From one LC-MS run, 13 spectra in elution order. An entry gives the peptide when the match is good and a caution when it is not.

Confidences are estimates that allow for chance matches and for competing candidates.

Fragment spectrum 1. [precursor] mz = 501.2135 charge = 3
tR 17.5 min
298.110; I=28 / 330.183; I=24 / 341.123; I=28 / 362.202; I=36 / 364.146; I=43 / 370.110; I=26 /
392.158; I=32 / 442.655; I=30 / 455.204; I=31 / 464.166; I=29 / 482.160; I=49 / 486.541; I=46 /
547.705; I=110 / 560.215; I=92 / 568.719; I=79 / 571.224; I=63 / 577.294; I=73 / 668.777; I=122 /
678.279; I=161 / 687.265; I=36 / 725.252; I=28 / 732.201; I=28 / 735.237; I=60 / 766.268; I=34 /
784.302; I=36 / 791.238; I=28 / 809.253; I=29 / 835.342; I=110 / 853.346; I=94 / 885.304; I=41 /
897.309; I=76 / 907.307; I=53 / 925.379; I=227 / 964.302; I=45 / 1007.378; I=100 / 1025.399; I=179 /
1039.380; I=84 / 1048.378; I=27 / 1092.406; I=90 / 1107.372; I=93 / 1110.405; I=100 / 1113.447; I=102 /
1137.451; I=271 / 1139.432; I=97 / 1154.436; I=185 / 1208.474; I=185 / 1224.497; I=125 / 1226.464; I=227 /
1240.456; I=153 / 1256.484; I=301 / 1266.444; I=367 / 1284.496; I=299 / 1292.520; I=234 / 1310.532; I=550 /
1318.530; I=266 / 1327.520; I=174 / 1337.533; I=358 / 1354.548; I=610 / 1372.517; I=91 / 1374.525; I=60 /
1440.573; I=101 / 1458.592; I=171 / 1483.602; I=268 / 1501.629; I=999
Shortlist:
1. FSIEGHTDNTGSAK plus a calcium ion in place of two protons (+37.947 Da), site not determined [0.90]
Identified fragments:
- 1501.629: prec
- 1354.548: y13
- 1256.484: a12
- 1284.496: b12
- 1154.436: y11
- 1025.399: y10
- 668.777: y13-H2O++
- 1007.378: y10-H2O
- 1039.380: b9
- 568.719: y11-H2O++
- 577.294: y6
- 362.202: y4
- 330.183: b3-H2O

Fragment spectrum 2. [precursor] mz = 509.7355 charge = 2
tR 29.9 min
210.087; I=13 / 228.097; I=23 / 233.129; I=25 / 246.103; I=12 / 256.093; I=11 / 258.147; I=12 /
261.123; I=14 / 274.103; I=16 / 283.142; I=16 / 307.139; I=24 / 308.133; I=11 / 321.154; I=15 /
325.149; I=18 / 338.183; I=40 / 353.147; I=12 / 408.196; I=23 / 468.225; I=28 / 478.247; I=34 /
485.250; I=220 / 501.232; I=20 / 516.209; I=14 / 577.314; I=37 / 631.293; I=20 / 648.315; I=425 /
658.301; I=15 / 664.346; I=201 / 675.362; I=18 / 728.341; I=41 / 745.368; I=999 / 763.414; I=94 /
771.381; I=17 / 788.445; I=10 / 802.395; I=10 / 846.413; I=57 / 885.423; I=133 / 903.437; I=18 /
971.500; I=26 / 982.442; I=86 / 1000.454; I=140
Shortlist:
1. N(deam)GTPYFYR [0.99]
Elemental formula: C48H63N11O14
Calculated mass: 1017.4556 Da
Mass error: +0.8 ppm
Share of listed intensity explained: 71%
Identified fragments:
- 745.368: y5
- 648.315: y4
- 485.250: y3
- 885.423: y7-H2O
- 846.413: y6
- 728.341: y5-NH3
- 338.183: y2
- 468.225: y3-NH3
- 233.129: internal PY-CO
- 631.293: y4-NH3
- 903.437: y7
- 274.103: b3
- 321.154: y2-NH3
- 516.209: b5-H2O
- 261.123: internal PY
- 353.147: b4-H2O
- 256.093: b3-H2O

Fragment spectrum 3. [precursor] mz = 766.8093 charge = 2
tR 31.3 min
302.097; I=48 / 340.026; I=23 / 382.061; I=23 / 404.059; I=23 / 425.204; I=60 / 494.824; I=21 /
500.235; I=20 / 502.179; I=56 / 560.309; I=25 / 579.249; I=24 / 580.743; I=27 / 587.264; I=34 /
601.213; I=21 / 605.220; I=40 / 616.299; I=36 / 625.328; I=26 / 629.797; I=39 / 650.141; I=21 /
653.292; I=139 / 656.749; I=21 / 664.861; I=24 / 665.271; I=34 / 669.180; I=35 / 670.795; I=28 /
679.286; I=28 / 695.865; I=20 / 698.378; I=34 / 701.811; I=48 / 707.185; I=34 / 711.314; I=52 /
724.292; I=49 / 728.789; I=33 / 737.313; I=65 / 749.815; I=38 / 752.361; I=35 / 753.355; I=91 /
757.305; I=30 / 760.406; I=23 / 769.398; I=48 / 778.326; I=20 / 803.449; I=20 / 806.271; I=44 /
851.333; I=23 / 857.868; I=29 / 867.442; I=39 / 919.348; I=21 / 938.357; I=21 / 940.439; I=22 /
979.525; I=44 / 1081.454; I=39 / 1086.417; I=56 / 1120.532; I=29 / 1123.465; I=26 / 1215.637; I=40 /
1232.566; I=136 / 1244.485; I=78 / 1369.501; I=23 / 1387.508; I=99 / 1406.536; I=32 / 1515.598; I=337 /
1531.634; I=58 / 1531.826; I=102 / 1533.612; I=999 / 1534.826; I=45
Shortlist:
1. DADAEIIVGGNYDK with an iron(III) ion in place of three protons (+52.911 Da) (unlocalised) [0.40]
Identified fragments:
- 653.292: y6
- 425.204: y3
- 302.097: b3
- 752.361: y7
- 665.271: y12-NH3++
- 580.743: y10++
- 579.249: y5-NH3
- 1369.501: b13-NH3
- 919.348: b9-H2O

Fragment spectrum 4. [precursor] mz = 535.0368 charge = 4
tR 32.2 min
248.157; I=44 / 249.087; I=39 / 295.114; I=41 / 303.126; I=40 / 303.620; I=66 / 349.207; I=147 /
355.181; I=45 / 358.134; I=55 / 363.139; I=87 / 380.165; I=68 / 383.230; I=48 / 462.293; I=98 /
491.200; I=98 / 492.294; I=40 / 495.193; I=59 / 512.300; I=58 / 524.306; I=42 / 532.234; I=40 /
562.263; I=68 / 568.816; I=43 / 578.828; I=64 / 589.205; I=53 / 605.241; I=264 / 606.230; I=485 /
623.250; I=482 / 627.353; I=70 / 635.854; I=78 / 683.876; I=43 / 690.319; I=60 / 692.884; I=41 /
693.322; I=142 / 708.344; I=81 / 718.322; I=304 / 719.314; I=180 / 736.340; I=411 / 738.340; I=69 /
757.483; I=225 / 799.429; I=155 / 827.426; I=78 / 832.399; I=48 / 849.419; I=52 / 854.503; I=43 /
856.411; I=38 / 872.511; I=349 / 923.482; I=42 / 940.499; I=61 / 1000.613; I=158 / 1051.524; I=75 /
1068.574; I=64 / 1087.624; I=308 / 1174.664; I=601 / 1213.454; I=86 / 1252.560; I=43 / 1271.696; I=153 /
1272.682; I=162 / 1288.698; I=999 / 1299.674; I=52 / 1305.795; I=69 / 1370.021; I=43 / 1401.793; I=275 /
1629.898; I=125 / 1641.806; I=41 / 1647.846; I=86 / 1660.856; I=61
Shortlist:
1. QHNQDLINSSKDLT(-h2o)VLTTK [0.75]
2. QHNQDLINSSKD(-h2o)LTVLTTK [0.10]
Too few site-determining ions to place the modification firmly.
Identified fragments under the best match:
- 1288.698: y12
- 1174.664: y11
- 606.230: b5-NH3
- 623.250: b5
- 736.340: b6
- 872.511: y8
- 1087.624: y10
- 718.322: b6-H2O
- 1401.793: y13
- 605.241: b5-H2O
- 757.483: y7
- 719.314: b6-NH3
- 1000.613: y9
- 1271.696: y12-NH3
- 349.207: y3
- 1629.898: y15
- 462.293: y4
- 491.200: b4-NH3
- 363.139: b3-NH3
- 708.344: a6
- 635.854: y12-H2O++
- 380.165: b3
- 303.620: b5-NH3++
- 578.828: y11-H2O++
- 495.193: internal HNQD
- 358.134: internal NQD
- 849.419: b7
- 832.399: b7-NH3
- 248.157: y2
- 854.503: y8-H2O
- 692.884: y13-NH3++
- 303.126: b5-H2O++
- 492.294: y9-NH3++

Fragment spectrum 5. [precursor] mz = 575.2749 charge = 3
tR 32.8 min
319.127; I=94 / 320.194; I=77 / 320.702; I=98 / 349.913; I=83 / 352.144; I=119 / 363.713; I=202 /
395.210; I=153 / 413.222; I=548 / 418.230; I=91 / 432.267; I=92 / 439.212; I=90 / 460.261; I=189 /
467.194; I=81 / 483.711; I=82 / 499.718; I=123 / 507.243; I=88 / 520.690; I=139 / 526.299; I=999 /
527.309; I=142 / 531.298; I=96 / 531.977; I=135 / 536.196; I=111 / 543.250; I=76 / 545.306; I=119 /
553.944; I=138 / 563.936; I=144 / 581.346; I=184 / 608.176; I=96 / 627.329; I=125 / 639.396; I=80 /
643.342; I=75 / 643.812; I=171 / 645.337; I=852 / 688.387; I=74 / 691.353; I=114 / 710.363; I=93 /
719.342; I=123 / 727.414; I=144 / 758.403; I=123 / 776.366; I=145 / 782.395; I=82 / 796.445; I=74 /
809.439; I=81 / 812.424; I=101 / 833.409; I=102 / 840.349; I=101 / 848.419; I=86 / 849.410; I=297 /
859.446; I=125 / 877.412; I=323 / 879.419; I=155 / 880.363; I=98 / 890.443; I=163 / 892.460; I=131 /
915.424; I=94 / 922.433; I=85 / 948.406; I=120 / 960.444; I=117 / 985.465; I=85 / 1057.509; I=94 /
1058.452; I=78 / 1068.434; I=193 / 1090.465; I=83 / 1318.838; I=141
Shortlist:
1. KAM(ox)LANMAC(triox)SLIEHK [0.90]
Elemental formula: C70H122N20O24S3
Calculated mass: 1722.8103 Da
Mass error: -4.3 ppm
Share of listed intensity explained: 47%
Identified fragments:
- 526.299: y4
- 645.337: b6
- 413.222: y3
- 877.412: y7
- 363.713: y6++
- 1068.434: b10-NH3
- 460.261: b4
- 581.346: b6-CH4SO
- 395.210: y3-H2O
- 776.366: b7
- 553.944: prec-CH4SO+++
- 627.329: b6-H2O
- 499.718: b9++
- 531.298: b5
- 432.267: a4
- 439.212: y7++
- 320.194: y5++

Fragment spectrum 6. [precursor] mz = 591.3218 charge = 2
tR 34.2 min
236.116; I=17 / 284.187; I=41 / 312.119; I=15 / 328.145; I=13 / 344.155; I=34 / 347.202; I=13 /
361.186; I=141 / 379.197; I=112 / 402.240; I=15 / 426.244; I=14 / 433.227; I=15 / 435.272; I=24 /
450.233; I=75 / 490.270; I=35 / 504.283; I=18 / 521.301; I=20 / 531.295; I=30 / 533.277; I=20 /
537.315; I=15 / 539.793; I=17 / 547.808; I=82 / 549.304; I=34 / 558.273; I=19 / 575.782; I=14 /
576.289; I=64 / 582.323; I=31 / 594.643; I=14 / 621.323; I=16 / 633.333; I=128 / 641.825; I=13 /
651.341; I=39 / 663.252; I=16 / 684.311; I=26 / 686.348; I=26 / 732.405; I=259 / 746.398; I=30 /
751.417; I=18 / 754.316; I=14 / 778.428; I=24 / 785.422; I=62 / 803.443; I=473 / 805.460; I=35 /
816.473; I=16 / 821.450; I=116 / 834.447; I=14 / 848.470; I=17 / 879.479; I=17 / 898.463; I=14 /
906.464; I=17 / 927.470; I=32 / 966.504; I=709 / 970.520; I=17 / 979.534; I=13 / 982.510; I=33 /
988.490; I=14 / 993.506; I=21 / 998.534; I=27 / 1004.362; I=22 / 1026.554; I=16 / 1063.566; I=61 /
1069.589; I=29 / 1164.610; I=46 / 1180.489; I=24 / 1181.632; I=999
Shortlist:
1. SKYAVT(-h2o)DLFR [0.70]
2. SKYAVTD(-h2o)LFR [0.20]
Too few site-determining ions to place the modification firmly.
Identified fragments under the best match:
- 1181.632: prec
- 966.504: y8
- 803.443: y7
- 732.405: y6
- 361.186: b3-H2O
- 633.333: y5
- 379.197: b3
- 547.808: y9++
- 450.233: b4
- 549.304: b5
- 531.295: b5-H2O
- 435.272: y3
- 533.277: y4-NH3

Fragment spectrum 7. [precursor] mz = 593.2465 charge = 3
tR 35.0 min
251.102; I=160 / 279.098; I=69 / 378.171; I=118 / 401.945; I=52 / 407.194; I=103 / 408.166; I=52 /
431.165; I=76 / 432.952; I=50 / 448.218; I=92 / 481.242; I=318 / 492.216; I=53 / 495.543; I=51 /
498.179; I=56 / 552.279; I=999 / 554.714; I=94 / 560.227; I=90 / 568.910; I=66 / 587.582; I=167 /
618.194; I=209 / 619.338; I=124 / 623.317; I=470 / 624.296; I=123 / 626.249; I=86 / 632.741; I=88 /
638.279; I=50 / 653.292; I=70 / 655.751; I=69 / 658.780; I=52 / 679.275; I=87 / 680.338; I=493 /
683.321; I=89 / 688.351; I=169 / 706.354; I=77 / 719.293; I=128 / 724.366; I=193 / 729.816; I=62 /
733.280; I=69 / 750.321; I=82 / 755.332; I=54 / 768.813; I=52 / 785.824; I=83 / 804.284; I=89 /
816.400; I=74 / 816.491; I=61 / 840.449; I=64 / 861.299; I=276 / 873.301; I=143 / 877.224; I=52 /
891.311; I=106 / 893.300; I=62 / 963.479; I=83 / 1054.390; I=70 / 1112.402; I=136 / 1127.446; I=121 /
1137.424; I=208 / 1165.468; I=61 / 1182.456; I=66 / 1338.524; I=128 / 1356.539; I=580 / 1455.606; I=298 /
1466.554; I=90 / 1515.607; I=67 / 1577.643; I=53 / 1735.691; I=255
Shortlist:
1. YDVSEWSYTAAGNYK and an aluminium ion in place of three protons (+23.958 Da), position not fixed by the fragments [0.90]
Identified fragments:
- 552.279: y5
- 623.317: y6
- 481.242: y4
- 618.194: b5
- 1137.424: b9-H2O
- 724.366: y7
- 587.582: prec-NH3+++
- 251.102: a2
- 873.301: b7-H2O
- 378.171: b3
- 891.311: b7
- 407.194: y3-NH3
- 804.284: b6
- 750.321: y13++
- 706.354: y7-H2O
- 1054.390: b8
- 279.098: b2

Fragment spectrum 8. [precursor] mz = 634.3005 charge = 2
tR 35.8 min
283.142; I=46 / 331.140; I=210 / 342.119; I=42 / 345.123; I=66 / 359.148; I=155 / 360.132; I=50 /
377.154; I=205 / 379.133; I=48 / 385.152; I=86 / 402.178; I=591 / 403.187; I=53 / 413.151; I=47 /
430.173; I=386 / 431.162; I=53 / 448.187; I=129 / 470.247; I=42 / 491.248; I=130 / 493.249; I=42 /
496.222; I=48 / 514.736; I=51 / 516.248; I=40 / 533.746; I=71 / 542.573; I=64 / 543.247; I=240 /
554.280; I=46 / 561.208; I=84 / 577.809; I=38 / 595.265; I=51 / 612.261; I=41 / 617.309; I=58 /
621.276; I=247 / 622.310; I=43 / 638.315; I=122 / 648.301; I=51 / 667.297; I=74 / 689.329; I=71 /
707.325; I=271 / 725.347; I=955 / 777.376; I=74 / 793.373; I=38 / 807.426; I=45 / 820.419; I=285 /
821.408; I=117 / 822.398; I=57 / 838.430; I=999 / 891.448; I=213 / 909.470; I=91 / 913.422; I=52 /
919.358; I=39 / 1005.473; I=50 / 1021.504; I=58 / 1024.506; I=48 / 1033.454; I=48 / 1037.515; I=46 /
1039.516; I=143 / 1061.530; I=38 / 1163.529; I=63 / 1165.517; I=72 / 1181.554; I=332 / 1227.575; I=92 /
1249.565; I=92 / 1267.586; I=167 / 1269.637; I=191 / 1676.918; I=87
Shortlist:
1. ND(-h2o)FALSFNETK [0.75]
Identified fragments:
- 838.430: y7
- 725.347: y6
- 402.178: a4
- 430.173: b4
- 820.419: y7-H2O
- 331.140: a3
- 1039.516: y9-NH3
- 491.248: y4
- 638.315: y5
- 821.408: y7-NH3
- 909.470: y8
- 413.151: b4-NH3

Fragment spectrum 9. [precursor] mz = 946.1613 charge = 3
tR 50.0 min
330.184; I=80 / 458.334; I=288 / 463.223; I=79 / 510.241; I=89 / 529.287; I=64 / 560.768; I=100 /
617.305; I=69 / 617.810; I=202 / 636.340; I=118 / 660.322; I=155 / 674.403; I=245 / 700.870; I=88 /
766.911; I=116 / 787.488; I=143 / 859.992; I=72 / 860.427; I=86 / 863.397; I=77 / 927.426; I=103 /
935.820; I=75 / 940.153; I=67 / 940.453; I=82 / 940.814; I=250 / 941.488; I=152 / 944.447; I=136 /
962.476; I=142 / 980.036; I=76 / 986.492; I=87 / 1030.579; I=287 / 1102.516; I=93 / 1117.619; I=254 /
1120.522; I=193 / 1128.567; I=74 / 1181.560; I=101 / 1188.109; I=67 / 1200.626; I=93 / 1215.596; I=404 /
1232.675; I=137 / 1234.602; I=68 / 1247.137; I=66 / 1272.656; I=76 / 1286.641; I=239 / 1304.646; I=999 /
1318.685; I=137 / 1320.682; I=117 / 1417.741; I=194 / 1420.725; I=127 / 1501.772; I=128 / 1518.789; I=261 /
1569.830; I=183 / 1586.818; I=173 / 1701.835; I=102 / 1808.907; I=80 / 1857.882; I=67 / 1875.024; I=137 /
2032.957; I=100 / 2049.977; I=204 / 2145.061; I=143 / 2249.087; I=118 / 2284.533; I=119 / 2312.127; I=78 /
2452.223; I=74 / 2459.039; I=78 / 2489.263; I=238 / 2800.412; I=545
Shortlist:
1. FTVN(deam)GGTANVGTIALTSNSNELSEIVVK [0.80]
2. FTVNGGTAN(deam)VGTIALTSNSNELSEIVVK [0.10]
Too few site-determining ions to place the modification firmly.
Identified fragments under the best match:
- 1304.646: b14
- 1215.596: b13-H2O
- 458.334: y4
- 1030.579: y9
- 1518.789: b16
- 1117.619: y10
- 674.403: y6
- 1286.641: b14-H2O
- 2489.263: y25
- 2049.977: b21
- 1417.741: b15
- 1120.522: b12
- 1586.818: y15-NH3
- 787.488: y7
- 2145.061: b22-H2O
- 962.476: b10
- 1318.685: y12
- 1875.024: y18
- 944.447: b10-H2O
- 1501.772: b16-NH3
- 766.911: y14++
- 1701.835: b18-H2O
- 2032.957: b21-NH3
- 1102.516: b12-H2O
- 330.184: b3-H2O
- 463.223: b4
- 863.397: b9
- 940.153: prec-H2O+++

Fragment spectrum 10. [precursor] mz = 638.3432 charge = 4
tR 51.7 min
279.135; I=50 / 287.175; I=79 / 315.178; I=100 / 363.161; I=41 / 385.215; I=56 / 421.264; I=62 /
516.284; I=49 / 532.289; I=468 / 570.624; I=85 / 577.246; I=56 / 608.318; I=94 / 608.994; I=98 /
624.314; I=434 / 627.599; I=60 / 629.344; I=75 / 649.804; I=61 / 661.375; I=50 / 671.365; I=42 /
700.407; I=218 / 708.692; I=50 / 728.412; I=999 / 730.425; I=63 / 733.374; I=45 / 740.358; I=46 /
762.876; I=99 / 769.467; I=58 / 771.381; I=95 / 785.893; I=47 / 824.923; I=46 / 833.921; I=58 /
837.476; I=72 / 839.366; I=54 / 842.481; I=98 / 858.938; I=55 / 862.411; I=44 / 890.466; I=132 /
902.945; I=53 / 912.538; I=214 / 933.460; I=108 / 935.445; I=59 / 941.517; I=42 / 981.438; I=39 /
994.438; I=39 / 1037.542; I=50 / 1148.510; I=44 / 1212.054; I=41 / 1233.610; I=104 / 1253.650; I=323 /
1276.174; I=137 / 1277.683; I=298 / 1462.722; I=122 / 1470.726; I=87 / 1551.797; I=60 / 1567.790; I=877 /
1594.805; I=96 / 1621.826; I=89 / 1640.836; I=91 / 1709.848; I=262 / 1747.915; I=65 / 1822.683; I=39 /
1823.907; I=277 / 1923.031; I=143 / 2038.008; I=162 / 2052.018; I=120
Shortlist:
1. RLDFPVLAAPAVTFGDITEVPKR, carrying a potassium ion in place of a proton (+37.956 Da) at an undetermined site [0.40]
Identified fragments:
- 728.412: b6
- 1567.790: y14
- 532.289: b4
- 1709.848: y16
- 912.538: b8
- 2052.018: b19
- 315.178: b5++
- 608.318: y17+++
- 1621.826: y15-NH3
- 1470.726: y13
- 570.624: y16+++
- 629.344: b5
- 385.215: b3
- 902.945: b17-NH3++
- 516.284: internal PAVTF

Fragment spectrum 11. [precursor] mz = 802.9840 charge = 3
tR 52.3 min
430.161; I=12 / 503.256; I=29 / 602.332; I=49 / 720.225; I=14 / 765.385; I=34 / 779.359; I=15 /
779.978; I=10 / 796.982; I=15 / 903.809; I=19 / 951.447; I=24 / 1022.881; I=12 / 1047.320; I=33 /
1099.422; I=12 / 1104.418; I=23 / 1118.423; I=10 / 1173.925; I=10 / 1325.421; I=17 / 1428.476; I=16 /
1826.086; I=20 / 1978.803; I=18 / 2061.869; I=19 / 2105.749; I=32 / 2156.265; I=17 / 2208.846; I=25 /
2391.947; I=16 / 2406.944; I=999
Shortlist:
1. AENDYATEDFMMWYVAEQR + a calcium ion in place of two protons (+37.947 Da) (site open) [0.40]
Identified fragments:
- 602.332: y5
- 765.385: y6
- 1047.320: b9
- 503.256: y4
- 1325.421: b11
- 796.982: prec-H2O+++
- 430.161: b4

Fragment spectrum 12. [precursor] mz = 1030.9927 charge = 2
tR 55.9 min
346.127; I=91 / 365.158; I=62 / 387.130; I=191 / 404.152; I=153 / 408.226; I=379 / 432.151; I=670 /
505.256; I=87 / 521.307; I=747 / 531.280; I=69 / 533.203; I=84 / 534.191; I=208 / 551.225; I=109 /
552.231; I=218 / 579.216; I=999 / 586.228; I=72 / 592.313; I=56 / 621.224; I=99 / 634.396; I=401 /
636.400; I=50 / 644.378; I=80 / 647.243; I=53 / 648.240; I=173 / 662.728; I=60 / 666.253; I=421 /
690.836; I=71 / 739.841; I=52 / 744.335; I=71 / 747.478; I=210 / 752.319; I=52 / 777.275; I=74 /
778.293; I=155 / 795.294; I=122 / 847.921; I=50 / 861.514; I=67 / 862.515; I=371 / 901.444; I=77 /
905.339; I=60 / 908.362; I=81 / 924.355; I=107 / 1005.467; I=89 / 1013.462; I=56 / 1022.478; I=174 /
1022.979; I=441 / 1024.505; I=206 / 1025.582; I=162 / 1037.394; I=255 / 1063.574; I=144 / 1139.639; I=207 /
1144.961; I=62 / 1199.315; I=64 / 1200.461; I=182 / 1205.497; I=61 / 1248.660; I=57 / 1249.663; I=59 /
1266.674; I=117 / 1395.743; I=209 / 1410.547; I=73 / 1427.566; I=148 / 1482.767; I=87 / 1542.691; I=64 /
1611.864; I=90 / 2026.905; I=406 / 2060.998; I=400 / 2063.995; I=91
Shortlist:
1. YN(-nh3)GNFSEQNYNLLLNFK [0.35]
2. YNGN(-nh3)FSEQNYNLLLNFK [0.35]
Too few site-determining ions to place the modification firmly.
Identified fragments under the best match:
- 579.216: b5
- 521.307: y4
- 432.151: b4
- 666.253: b6
- 634.396: y5
- 408.226: y3
- 1037.394: b9
- 747.478: y6
- 1395.743: y11
- 1200.461: b10
- 1022.478: prec-NH3++
- 648.240: b6-H2O
- 1427.566: b12
- 795.294: b7
- 1266.674: y10
- 551.225: a5
- 1482.767: y12
- 777.275: b7-H2O
- 1410.547: b12-NH3
- 861.514: y7
- 905.339: b8-H2O
- 1249.663: y10-NH3

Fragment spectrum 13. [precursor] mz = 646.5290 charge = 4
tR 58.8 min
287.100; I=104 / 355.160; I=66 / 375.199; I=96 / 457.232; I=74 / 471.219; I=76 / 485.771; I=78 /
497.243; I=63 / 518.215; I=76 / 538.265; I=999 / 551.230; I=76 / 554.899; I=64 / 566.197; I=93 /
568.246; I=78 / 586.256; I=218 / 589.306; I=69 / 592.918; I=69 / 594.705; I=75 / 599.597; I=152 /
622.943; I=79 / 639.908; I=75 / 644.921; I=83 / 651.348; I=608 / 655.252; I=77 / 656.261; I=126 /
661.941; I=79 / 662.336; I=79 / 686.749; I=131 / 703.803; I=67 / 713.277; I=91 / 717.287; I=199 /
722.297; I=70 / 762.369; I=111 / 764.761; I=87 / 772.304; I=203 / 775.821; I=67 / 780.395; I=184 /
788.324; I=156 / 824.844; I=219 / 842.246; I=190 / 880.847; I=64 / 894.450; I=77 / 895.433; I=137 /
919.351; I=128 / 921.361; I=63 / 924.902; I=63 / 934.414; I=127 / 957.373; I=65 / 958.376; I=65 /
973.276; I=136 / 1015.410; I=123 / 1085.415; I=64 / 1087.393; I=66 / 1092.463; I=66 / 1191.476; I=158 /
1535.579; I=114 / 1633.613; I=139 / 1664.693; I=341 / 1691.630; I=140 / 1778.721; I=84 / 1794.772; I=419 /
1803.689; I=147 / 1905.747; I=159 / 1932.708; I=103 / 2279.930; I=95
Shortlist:
1. LGDNADMAM(ox)IELVDFNELYNGGK with a calcium ion in place of two protons (+37.947 Da) (unlocalised) [0.40]
Identified fragments:
- 538.265: y5
- 651.348: y6
- 586.256: b6
- 717.287: b7
- 780.395: y7
- 788.324: b8
- 1803.689: b16
- 762.369: y7-H2O
- 287.100: internal GDN
- 375.199: y4
- 2279.930: y20-H2O
- 568.246: b6-H2O
- 471.219: b5
- 703.803: y12++
- 1092.463: y19++
- 924.902: y16-H2O++

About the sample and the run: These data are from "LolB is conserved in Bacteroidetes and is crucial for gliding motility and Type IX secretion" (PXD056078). The biological source of the sample is Flavobacterium johnsoniae. The protease used was trypsin. These spectra were measured on timsTOF Pro.